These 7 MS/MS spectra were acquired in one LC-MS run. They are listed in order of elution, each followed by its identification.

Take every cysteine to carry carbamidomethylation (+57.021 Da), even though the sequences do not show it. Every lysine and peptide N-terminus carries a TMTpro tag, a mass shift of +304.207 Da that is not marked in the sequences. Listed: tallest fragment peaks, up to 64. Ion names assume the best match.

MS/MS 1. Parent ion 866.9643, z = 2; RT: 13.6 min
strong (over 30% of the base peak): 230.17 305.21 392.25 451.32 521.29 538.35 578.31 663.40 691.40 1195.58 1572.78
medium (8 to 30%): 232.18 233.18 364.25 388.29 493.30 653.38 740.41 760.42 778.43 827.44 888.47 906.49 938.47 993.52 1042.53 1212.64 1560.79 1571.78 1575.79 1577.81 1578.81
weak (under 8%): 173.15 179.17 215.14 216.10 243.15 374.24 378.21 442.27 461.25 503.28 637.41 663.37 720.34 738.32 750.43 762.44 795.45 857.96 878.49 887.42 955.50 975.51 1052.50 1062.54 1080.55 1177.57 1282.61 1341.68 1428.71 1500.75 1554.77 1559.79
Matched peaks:
y1: 451.32
y2: 538.35
y3: 653.38
y4: 740.41
y5: 827.44
y6: 955.50
y7: 1042.53
y9: 1212.64
y10: 1341.68
b1: 392.25
b2: 521.29
b3: 578.31
b4: 691.40
b5: 778.43
b6: 906.49
b7: 993.52
b8: 1080.55
b9: 1195.58
b10: 1282.61
y6-NH3: 938.47
b2-H2O: 503.28
b5-H2O: 760.42
b6-H2O: 888.47
b7-H2O: 975.51
b8-H2O: 1062.54
b9-H2O: 1177.57
a1: 364.25
a2: 493.30
a4: 663.40
a5: 750.43
a6: 878.49
p-H2O++: 857.96
internal-SQ: 216.10
cleaved tag: 305.21
Top hit: SEGLSQSSDSK
Probability: 99%
Elemental formula: C59[13C]14H123N15[15N]4O28
Precursor error: +0.3 ppm
Residues the ladder does not order: none

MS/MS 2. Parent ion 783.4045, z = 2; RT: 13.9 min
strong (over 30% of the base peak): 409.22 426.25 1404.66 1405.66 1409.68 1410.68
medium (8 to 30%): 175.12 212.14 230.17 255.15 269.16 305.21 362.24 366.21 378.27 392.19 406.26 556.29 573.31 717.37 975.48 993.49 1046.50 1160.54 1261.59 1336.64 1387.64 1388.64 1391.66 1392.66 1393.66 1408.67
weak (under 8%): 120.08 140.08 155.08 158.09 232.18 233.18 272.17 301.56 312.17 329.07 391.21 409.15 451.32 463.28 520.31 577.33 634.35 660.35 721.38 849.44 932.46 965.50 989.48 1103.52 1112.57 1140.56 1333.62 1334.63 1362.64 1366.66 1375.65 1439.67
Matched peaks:
y1: 175.12
y2: 272.17
y4: 426.25
y5: 573.31
y6: 660.35
y7: 717.37
y9: 932.46
y10: 989.48
y11: 1046.50
y12: 1103.52
y13: 1160.54
b1: 406.26
b2: 463.28
b3: 520.31
b4: 577.33
b5: 634.35
b6: 721.38
b7: 849.44
b9: 993.49
b10: 1140.56
y1-NH3: 158.09
y2-NH3: 255.15
y3-NH3: 312.17
y4-NH3: 409.22
y5-NH3: 556.29
b9-H2O: 975.48
a1: 378.27
a9: 965.50
a10: 1112.57
imm. F: 120.08
cleaved tag: 305.21
Top hit: TGGGGSQGSFPGPR
Probability: 99%
Elemental formula: C60[13C]7H105N19[15N]2O22
Precursor error: +1.7 ppm
Residues the ladder does not order: P11-G12

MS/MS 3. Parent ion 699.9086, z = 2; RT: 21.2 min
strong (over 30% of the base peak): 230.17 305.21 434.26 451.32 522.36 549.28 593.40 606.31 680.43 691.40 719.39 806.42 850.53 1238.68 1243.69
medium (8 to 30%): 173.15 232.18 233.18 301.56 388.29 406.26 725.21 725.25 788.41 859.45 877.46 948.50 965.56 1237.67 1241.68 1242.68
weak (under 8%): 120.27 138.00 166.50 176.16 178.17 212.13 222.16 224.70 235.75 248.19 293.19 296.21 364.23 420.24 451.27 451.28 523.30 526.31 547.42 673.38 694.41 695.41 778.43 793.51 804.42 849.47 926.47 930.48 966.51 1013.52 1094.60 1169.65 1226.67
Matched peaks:
y1: 451.32
y2: 522.36
y3: 593.40
y4: 680.43
y5: 793.51
y6: 850.53
y7: 965.56
b1: 434.26
b2: 549.28
b3: 606.31
b4: 719.39
b5: 806.42
b6: 877.46
b7: 948.50
b5-H2O: 788.41
b6-H2O: 859.45
b7-H2O: 930.48
a1: 406.26
a5: 778.43
a6: 849.47
p-NH3++: 691.40
cleaved tag: 305.21
Top hit: EDGISAAK
Probability: 99%
Elemental formula: C48[13C]14H105N11[15N]4O20
Precursor error: +1.1 ppm
Residues the ladder does not order: none

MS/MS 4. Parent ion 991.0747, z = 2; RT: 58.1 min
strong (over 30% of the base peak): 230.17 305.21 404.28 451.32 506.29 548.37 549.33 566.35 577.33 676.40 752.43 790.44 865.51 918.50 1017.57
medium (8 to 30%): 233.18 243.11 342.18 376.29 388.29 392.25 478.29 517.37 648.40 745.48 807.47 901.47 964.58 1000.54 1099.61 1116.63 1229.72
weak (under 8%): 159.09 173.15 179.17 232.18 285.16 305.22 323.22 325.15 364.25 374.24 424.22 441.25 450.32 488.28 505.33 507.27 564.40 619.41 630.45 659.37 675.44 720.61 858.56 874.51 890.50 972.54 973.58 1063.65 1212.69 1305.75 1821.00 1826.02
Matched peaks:
y1: 451.32
y2: 566.35
y3: 752.43
y4: 865.51
y5: 964.58
y6: 1063.65
y8: 1305.75
b1: 392.25
b2: 506.29
b3: 577.33
b4: 676.40
b5: 790.44
b6: 918.50
b7: 1017.57
b8: 1116.63
b9: 1229.72
b2-H2O: 488.28
b4-NH3: 659.37
b6-NH3: 901.47
b7-NH3: 1000.54
b8-NH3: 1099.61
b9-NH3: 1212.69
a1: 364.25
a2: 478.29
a3: 549.33
a4: 648.40
a6: 890.50
internal-NQ: 243.11
internal-NAV: 285.16
internal-VNQ: 342.18
internal-VNQV: 441.25
imm. W: 159.09
cleaved tag: 305.21
Top hit: SNAVNQVVLWDK
Probability: 99%
Elemental formula: C77[13C]14H147N19[15N]4O25
Precursor error: +3.0 ppm
Residues the ladder does not order: none

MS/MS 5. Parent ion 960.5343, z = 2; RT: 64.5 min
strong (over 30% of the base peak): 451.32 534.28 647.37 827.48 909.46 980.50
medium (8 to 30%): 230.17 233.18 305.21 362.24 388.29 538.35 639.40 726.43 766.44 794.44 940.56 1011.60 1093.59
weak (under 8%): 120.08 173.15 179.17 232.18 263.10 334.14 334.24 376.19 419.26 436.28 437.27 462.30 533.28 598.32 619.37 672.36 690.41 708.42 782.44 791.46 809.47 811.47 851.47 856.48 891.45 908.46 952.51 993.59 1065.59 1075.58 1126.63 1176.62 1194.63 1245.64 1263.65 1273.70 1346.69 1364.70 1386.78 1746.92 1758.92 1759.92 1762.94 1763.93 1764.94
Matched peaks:
y1: 451.32
y2: 538.35
y3: 639.40
y4: 726.43
y5: 827.48
y6: 940.56
y7: 1011.60
y8: 1126.63
y9: 1273.70
y10: 1386.78
b1: 362.24
b2: 419.26
b3: 534.28
b4: 647.37
b5: 794.44
b6: 909.46
b7: 980.50
b8: 1093.59
b9: 1194.63
y4-H2O: 708.42
y5-H2O: 809.47
y7-H2O: 993.59
b6-H2O: 891.45
b8-H2O: 1075.58
b9-H2O: 1176.62
b10-H2O: 1263.65
b11-H2O: 1364.70
a1: 334.24
a4: 619.37
a5: 766.44
a7: 952.51
a8: 1065.59
internal-FD: 263.10
internal-FDA: 334.14
internal-DLF: 376.19
imm. F: 120.08
cleaved tag: 305.21
Top hit: GGDLFDAITSTSK
Probability: 99%
Elemental formula: C72[13C]14H140N16[15N]4O28
Precursor error: +2.3 ppm
Residues the ladder does not order: none

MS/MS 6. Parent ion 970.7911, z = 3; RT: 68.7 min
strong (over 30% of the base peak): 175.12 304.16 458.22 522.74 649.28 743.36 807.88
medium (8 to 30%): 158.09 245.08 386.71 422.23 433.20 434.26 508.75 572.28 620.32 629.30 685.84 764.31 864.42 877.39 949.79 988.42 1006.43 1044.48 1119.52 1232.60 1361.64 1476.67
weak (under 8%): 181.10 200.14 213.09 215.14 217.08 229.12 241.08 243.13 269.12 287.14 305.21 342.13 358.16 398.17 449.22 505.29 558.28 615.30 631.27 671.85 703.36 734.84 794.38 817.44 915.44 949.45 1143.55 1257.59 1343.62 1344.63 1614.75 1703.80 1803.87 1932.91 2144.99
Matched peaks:
y1: 175.12
y2: 304.16
y3: 433.20
y5: 649.28
y6: 764.31
y7: 877.39
y8: 1006.43
y9: 1119.52
y10: 1232.60
y11: 1361.64
y12: 1476.67
y14: 1703.80
b1: 434.26
b2: 505.29
b3: 620.32
y1-NH3: 158.09
y2-NH3: 287.14
y5-H2O: 631.27
y8-H2O: 988.42
y11-H2O: 1343.62
b4-CH4SO: 703.36
b6-CH4SO: 915.44
b7-CH4SO: 1044.48
b8-CH4SO: 1143.55
b9-CH4SO: 1257.59
b12-CH4SO: 1614.75
p-CH4SO+++: 949.45
internal-PD: 213.09
internal-EL-CO: 215.14
internal-SE: 217.08
internal-EV: 229.12
internal-EL: 243.13
internal-DE: 245.08
internal-PDE: 342.13
internal-IDE: 358.16
cleaved tag: 305.21
p-CH4SO+++ isotope: 949.79
y11-H2O isotope: 1344.63
Top hit: EADM(ox)PDEVNIDELLELDSEEER
Probability: 90%
Elemental formula: C114[13C]7H193N27[15N]2O51S
Precursor error: +7.5 ppm
Residues the ladder does not order: M4-V8, N9-I10, S18-E19

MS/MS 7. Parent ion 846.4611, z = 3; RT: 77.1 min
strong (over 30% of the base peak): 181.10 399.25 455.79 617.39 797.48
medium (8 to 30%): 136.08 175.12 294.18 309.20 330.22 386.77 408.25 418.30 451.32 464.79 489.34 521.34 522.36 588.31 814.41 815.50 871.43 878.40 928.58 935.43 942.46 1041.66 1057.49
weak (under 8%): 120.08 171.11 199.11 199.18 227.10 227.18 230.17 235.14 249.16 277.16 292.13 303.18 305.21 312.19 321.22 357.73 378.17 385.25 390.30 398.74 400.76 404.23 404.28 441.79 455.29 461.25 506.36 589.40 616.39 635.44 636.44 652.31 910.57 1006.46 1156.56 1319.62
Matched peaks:
y1: 175.12
y2: 303.18
y3: 404.23
y5: 652.31
y7: 878.40
y8: 935.43
y9: 1006.46
b1: 418.30
b2: 489.34
b3: 617.39
b5: 815.50
b6: 928.58
b7: 1041.66
y5-CH4SO: 588.31
y7-CH4SO: 814.41
y8-CH4SO: 871.43
y9-CH4SO: 942.46
y10-CH4SO: 1057.49
y11-CH4SO: 1156.56
y12-CH4SO: 1319.62
b5-H2O: 797.48
b6-H2O: 910.57
a1: 390.30
a3: 589.40
internal-PTL-H2O: 294.18
internal-PTL: 312.19
internal-YVD: 378.17
imm. Y: 136.08
cleaved tag: 305.21
Top hit: IAQPTLLLYVDAGPETM(ox)TQR
Probability: 99%
Elemental formula: C106[13C]7H186N26[15N]2O35S
Precursor error: +3.3 ppm
Residues the ladder does not order: P4-T5, L8-D11, P14-E15, T16-M17

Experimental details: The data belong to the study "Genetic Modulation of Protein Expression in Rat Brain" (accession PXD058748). The sample was obtained from Rattus norvegicus. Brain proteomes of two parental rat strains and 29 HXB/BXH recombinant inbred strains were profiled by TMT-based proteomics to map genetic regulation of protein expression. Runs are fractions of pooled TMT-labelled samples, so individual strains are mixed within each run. Experimental condition: material: whole brain. The protease here was trypsin. The peptide ions were fragmented by HCD; the mass spectrometer was Orbitrap Fusion.